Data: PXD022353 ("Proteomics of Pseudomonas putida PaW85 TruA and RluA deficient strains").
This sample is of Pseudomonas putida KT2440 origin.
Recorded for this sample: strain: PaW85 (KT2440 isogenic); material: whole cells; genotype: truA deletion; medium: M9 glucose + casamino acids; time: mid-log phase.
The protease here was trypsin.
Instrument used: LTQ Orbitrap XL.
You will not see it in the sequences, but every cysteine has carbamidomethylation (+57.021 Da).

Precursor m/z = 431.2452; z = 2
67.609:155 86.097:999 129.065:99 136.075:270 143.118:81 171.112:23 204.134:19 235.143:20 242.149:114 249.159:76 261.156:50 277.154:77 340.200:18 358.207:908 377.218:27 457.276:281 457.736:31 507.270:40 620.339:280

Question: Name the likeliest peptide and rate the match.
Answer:
1. AGLYVPGGK, 0.99

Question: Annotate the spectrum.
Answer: 204.134 y2, 261.156 y3, 358.207 y4, 457.276 y5, 620.339 y6, 129.065 b2, 242.149 b3, 340.200 y4-H2O, 143.118 int(GL-CO), 171.112 int(GL), 249.159 int(LY-CO), 277.154 int(LY), 86.097 Imm-L/I, 136.075 Imm-Y

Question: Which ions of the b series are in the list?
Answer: b2 and b3.

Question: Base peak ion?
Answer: m/z 86.097 is Imm-L/I: the immonium ion of leucine or isoleucine.